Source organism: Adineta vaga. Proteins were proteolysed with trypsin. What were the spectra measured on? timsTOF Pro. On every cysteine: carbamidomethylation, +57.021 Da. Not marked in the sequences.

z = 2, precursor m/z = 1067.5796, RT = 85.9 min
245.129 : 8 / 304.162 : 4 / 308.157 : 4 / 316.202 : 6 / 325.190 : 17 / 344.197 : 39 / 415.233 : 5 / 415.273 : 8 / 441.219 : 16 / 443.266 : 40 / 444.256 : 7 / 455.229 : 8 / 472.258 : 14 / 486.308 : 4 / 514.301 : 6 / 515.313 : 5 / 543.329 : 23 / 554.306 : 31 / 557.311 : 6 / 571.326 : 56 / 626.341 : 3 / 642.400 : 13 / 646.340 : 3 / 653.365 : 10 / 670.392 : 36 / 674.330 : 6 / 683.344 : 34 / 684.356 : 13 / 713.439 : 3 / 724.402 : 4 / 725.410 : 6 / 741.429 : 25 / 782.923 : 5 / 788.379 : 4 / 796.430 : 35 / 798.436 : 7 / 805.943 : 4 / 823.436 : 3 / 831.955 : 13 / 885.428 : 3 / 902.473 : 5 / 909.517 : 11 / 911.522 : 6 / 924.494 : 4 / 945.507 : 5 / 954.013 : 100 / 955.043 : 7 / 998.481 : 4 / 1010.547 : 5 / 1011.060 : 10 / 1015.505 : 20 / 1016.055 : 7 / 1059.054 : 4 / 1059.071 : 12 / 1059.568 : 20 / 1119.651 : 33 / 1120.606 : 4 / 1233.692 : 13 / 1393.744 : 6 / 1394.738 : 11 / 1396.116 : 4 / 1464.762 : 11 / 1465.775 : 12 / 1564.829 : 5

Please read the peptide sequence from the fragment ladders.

The precursor has m/z 1067.5796 and charge 2+, which gives a neutral mass of 2133.145 Da.

From the C-terminus, the y series, with water plus one proton (19.018) as its origin:
y2 304.162: +285.144 = possibly E + R, or V + W (order not shown)
y3 441.219: +137.057 = H
y4 554.306: +113.087 = L/I
y5 683.344: +129.038 = E
y6 796.430: +113.086 = L/I
y7 909.517: +113.087 = L/I
y9 1119.651: +210.134 = possibly L/I + P (order not shown)
y10 1233.692: +114.041 = N
y12 1464.762: +231.070 = possibly A + C(+57.02) (order not shown)
Whole peptide (MH+) minus the last y ion: 669.39 = a gap, left open

In the b series, reading runs from the N-terminus and begins at a proton (1.007):
b? 325.190: +324.183 = a gap, left open
b? 472.258: +147.068 = F
b? 571.326: +99.068 = V
b? 670.392: +99.066 = V
b? 741.429: +71.037 = A
b? 1015.505: +274.076 = possibly C(+57.02) + N (order not shown)

The complement of y 1233.692 lies 160.04 from b 741.429: C(+57.02)

Sequence with mass gaps: <324.183>FVVACN<210.134>LLELH<285.144>. Mass does not tell L from I, so L stands for either.

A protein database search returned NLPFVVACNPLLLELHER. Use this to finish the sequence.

324.183 = NLP (calculated 324.180)
210.134 = PL (calculated 210.137)
285.144 = ER (calculated 285.144)
Peptide mass: 2133.140 Da (calculated).

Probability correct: 0.99
Peak assignments:
ion	m/z
y16 2+	954.01
b5	571.33
internal PFVV	443.27
internal PFV	344.20
b6	670.39
y6	796.43
y5	683.34
y9	1119.65
y4	554.31
b7	741.43
a5	543.33
b9	1015.51
p-NH3 2+ isotope	1059.57
b3	325.19
y3	441.22
b4	472.26
a6	642.40
y10	1233.69
y14 2+	831.96
y12 isotope	1465.78
p-NH3 2+	1059.07
y7	909.52
y12	1464.76
b6-NH3	653.37
b4-NH3	455.23
internal PF	245.13
y11	1393.74
internal PFVVA	514.30
internal PFVVAC	674.33
y17 2+	1010.55
y16-NH3 2+	945.51
b9-NH3	998.48
b7-NH3	724.40
b3-NH3	308.16
y2	304.16
a7	713.44
y14-NH3 2+	823.44